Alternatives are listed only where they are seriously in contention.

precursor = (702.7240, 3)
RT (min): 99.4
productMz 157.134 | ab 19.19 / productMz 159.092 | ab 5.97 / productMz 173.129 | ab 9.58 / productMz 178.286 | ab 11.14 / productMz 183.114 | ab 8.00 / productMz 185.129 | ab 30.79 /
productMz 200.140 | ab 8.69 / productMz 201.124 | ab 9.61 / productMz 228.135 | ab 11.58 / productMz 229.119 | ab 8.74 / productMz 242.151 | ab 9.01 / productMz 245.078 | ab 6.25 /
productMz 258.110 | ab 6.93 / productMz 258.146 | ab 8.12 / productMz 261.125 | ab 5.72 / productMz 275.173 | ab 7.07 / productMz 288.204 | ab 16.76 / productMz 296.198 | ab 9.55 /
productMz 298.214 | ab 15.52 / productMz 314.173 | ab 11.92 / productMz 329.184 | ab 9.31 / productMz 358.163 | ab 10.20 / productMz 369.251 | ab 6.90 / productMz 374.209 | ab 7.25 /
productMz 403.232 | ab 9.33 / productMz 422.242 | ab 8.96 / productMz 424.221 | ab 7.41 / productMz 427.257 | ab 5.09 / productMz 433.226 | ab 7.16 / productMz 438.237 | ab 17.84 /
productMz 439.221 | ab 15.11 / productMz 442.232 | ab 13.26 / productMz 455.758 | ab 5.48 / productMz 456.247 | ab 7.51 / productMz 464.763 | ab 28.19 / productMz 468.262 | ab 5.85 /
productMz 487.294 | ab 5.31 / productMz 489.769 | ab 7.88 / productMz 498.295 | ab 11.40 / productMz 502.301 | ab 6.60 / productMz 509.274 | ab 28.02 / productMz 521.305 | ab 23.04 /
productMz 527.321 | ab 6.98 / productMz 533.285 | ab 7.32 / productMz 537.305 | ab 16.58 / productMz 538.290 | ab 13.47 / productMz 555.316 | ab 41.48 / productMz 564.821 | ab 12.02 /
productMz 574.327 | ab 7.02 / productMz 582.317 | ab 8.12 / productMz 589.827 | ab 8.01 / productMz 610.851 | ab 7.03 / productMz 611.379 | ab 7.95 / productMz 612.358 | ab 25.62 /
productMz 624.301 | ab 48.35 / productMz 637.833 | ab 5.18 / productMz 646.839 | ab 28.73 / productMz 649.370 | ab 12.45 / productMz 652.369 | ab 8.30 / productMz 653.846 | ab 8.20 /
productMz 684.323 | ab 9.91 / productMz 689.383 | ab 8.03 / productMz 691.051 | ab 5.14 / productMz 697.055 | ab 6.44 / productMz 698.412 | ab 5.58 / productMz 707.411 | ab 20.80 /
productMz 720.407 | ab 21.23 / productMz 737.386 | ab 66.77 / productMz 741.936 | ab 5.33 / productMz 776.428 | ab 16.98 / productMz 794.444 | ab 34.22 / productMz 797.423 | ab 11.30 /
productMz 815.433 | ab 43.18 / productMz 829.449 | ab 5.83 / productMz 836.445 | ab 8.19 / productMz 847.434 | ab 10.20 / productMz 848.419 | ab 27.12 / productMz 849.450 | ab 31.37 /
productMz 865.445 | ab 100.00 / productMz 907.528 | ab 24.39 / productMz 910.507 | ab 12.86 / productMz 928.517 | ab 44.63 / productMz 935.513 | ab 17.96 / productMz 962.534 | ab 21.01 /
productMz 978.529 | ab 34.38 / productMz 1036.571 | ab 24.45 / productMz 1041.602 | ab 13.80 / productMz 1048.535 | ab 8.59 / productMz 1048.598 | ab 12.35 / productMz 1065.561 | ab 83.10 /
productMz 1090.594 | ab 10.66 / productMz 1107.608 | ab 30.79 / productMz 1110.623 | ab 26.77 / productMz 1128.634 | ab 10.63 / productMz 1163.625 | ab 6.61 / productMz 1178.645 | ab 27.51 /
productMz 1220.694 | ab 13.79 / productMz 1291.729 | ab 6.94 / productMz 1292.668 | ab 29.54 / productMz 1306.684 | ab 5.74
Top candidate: QVLDVPYLLSIQLDSFQK
Estimated probability: 0.99
Modifications: none
Molecular formula: C98H156N22O29
Theoretical neutral mass: 2105.1409 Da
Precursor error: +4.4 ppm
Intensity explained: 56%
Bonds covered: 14 of 17
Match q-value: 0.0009
Source protein: DNA-directed RNA polymerase subunit beta (rpoB, P0A8V4)
Residues: 20-37
Species: Escherichia coli
Residues the ladder does not order: Q1-V2, L3-D4, Q17-K18
Assignments: 173.129: int LS-CO; 183.114: int LS-H2O; 200.140: a2; 201.124: int LS; 228.135: b2; 229.119: int LD; 242.151: int IQ; 258.146: y2-NH3; 261.125: int PY; 275.173: y2; 329.184: int SIQ; 374.209: int PYL; 422.242: y3; 424.221: y7-H2O(2+); 427.257: int VLDV; 433.226: y7(2+); 438.237: b4-H2O; 439.221: b4-NH3; 456.247: b4; 487.294: int PYLL; 489.769: y8(2+); 509.274: y4; 527.321: a5; 533.285: y9(2+); 537.305: b5-H2O; 538.290: b5-NH3; 555.316: b5; 574.327: int PYLLS; 589.827: y10(2+); 624.301: y5; 652.369: b6; 697.055: parent-NH3(3+); 737.386: y6; 776.428: y13(2+); 797.423: b7-H2O; 815.433: b7; 847.434: y7-H2O; 848.419: y7-NH3; 865.445: y7; 910.507: b8-H2O; 928.517: b8; 978.529: y8; 1041.602: b9; 1048.535: y9-NH3; 1065.561: y9; 1110.623: b10-H2O; 1128.634: b10; 1178.645: y10; 1291.729: y11

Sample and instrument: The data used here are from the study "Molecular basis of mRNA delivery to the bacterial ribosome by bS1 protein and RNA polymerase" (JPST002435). Species sampled: Escherichia coli. Sample details: fraction: peptide SEC fraction 8. The protein sample was treated with trypsin for digestion. Fragmentation: HCD; instrument: Orbitrap Fusion Lumos.